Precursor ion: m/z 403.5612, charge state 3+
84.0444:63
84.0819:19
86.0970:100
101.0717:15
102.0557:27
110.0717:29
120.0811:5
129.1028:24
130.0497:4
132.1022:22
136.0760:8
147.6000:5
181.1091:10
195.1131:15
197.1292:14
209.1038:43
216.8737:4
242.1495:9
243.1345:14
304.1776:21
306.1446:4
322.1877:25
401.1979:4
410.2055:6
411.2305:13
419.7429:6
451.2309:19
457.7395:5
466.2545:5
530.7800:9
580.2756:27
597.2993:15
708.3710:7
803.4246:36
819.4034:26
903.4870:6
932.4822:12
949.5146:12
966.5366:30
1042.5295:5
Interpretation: HALEEKLQQL
Assignment confidence: very high
Modified residues: none
Chemical formula: C53H89N15O17
Calculated mass: 1207.6561 Da
Error: +4.7 ppm
Share of listed intensity explained: 69%
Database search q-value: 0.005
Protein match: Pleckstrin homology domain-containing family A member 5 (PLEKHA5, Q9HAU0)
Location: 650-659
Organism: Homo sapiens
Measured neutral mass: 1207.662 Da
Stretches of unproven order: H1-A2
Labelled peaks:
84.0444:63 (immonium E-H2O)
84.0819:19 (immonium K-NH3)
86.0970:100 (immonium L/I)
101.0717:15 (immonium Q)
102.0557:27 (immonium E)
110.0717:29 (immonium H)
120.0811:5 (?)
129.1028:24 (?)
130.0497:4 (?)
132.1022:22 (y1)
136.0760:8 (?)
147.6000:5 (?)
181.1091:10 (a2)
195.1131:15 (?)
197.1292:14 (?)
209.1038:43 (b2)
216.8737:4 (?)
242.1495:9 (y2-H2O)
243.1345:14 (y2-NH3)
304.1776:21 (b3-H2O)
306.1446:4 (?)
322.1877:25 (b3)
401.1979:4 (?)
410.2055:6 (?)
411.2305:13 (b7++)
419.7429:6 (?)
451.2309:19 (b4)
457.7395:5 (?)
466.2545:5 (b8-H2O++)
530.7800:9 (b9-NH3++)
580.2756:27 (b5)
597.2993:15 (?)
708.3710:7 (b6)
803.4246:36 (?)
819.4034:26 (?)
903.4870:6 (?)
932.4822:12 (b8-NH3)
949.5146:12 (b8)
966.5366:30 (?)
1042.5295:5 (?)

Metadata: The sample originates from Homo sapiens. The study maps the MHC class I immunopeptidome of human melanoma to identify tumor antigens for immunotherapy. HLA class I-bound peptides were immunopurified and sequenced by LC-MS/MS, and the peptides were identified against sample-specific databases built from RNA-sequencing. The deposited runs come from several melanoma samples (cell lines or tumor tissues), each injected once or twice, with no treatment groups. The sample: extract: MHC class I immunoprecipitated peptides. Digestion enzyme: none used. The mass spectrometer used for acquisition was orbitrap.